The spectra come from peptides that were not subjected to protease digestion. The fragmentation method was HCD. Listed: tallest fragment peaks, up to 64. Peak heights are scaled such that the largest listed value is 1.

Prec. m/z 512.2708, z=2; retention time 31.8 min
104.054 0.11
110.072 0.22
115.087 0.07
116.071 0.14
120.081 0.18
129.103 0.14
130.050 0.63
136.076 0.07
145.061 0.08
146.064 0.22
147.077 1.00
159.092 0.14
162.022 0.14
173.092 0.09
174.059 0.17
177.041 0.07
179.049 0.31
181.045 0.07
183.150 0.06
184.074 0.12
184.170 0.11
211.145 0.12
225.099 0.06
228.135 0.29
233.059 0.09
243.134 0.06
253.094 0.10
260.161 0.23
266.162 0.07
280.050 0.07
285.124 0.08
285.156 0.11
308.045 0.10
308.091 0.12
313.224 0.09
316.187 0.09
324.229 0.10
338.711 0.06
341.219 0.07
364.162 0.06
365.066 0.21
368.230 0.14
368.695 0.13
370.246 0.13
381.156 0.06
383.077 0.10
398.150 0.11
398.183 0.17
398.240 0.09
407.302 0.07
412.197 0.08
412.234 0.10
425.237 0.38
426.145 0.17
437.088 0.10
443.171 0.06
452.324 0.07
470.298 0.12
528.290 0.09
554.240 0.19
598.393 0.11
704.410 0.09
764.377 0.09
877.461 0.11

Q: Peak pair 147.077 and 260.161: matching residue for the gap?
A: Gap 113.084: leucine or isoleucine (L/I), residue mass 113.084.

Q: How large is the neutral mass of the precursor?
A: First m/z − 1.00728, then × 2: 1022.527 Da.

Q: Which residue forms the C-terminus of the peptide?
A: Glutamine, Q.

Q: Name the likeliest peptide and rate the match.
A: (ac)-MDHKPLLQ
Confidence: 99%

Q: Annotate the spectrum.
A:
* 104.05 = imm. M
* 110.07 = imm. H
* 130.05 = y1-NH3
* 146.06 = a1
* 147.08 = y1
* 174.06 = b1
* 183.15 = PL-CO internal
* 211.15 = PL internal
* 225.10 = DH-CO internal
* 243.13 = y2-NH3
* 253.09 = DH internal
* 260.16 = y2
* 266.16 = HK internal
* 324.23 = PLL internal
* 368.23 = y6²⁺
* 398.15 = a3
* 426.15 = b3
* 452.32 = KPLL internal
* 470.30 = y4
* 554.24 = b4
* 598.39 = y5
* 764.38 = b6
* 877.46 = b7

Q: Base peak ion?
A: m/z 147.077 is labelled y1, which refers to the last residue (Q), charge 1+.

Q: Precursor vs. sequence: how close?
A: Theoretical m/z 512.2682; mass error +5.0 ppm.

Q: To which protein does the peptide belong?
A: Membrane protein BRI3 (Bri3, P28662), residues 1 to 8.

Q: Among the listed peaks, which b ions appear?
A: b1, b3, b4, b6 and b7.